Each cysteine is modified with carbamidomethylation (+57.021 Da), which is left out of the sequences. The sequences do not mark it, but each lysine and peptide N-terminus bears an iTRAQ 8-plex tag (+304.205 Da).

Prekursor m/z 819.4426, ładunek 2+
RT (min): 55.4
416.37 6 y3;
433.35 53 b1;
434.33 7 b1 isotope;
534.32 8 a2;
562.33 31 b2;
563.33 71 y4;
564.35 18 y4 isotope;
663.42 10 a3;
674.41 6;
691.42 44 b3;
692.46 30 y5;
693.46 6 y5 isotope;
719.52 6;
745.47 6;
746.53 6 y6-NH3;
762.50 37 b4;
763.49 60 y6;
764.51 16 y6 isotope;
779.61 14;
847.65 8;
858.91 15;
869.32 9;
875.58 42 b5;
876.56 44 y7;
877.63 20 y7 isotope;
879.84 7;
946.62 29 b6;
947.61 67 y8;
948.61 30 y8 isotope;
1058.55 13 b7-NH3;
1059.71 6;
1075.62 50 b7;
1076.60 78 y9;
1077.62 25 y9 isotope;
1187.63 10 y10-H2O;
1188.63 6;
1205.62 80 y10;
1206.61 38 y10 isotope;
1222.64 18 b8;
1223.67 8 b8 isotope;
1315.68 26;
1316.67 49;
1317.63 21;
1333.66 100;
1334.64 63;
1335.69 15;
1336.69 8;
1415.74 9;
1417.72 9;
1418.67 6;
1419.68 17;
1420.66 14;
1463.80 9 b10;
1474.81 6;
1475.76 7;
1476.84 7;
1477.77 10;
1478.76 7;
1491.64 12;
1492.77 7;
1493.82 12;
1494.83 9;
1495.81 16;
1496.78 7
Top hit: QEEALAEFLQR
P(correct): 99%
Runners-up: -
Modifications: only the fixed ones
Monoisotopic mass: 1636.8727 Da
Precursor mass error: -1.3 ppm
Matched intensity: 65%
Cleavages seen: 9 of 10
Protein match: Vacuolar protein sorting-associated protein 18 homolog (Vps18, F7F0E9)
Position in protein: 465-475

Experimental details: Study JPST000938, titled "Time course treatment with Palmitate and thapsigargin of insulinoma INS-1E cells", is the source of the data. Organism: Rattus rattus. Sample details: material: INS-1E insulinoma cells; strain: INS-1E. Enzyme: trypsin. Run on LTQ Orbitrap Velos, fragmented with CID. Expect fragment mass errors of up to 0.5 m/z.